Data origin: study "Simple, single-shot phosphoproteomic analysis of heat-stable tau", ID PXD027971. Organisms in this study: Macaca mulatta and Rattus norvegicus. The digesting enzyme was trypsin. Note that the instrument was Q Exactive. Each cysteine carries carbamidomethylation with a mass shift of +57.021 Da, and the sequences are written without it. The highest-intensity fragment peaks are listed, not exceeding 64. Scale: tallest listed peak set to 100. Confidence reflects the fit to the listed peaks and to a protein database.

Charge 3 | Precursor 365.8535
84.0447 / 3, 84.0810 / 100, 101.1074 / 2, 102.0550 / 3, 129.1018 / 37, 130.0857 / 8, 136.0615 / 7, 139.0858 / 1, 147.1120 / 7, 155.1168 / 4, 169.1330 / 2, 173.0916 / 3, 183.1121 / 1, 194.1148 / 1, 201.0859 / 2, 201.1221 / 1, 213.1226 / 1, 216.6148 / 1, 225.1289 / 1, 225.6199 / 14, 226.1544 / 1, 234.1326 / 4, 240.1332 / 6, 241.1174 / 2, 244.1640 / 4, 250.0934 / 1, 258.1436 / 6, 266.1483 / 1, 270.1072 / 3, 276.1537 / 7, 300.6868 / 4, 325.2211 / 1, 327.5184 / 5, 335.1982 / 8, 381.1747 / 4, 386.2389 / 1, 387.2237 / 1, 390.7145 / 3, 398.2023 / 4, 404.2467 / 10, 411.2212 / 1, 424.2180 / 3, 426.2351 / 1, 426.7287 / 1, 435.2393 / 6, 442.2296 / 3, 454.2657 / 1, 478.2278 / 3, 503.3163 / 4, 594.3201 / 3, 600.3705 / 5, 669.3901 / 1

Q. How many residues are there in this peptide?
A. A total of 9 residues.

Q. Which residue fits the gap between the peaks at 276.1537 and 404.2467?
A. That is a gap of 128.0930, so it matches lysine (K) (residue mass 128.0950).

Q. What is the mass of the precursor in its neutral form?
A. The expression (m/z − 1.00728) × 3 evaluates to 1094.539 Da.

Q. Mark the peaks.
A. y1 +K at 147.1120, y2 +E at 276.1537, y3 +K at 404.2467, y4 +V at 503.3163, y5 +P at 600.3705, y5 2+ at 300.6868, y1-H2O at 129.1018, y1-NH3 at 130.0857, y2-H2O at 258.1436, y3-H2O at 386.2389, y3-NH3 at 387.2237, y3-NH3 2+ at 194.1148, y6-H3PO4 at 669.3901, y6-H3PO4 2+ at 335.1982, y8-H3PO4 2+ at 435.2393, b2-NH3 at 183.1121, b4-H3PO4 at 398.2023, b6-H3PO4 at 594.3201, b8-H3PO4 2+ at 426.2351, a1 at 101.1074, internal PVK at 325.2211, internal PVKE at 454.2657, imm E-H2O at 84.0447, imm K-NH3 at 84.0810, imm E at 102.0550

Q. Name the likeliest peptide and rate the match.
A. KAES(ph)PVKEK (confident, 99%)

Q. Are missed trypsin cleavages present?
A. Yes, 2: after K1 and K7.

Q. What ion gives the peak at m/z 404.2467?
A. For m/z 404.2467, the assignment is y3: the last 3 residues (KEK), charge 1+.

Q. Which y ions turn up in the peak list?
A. y1, y2, y3, y4 and y5.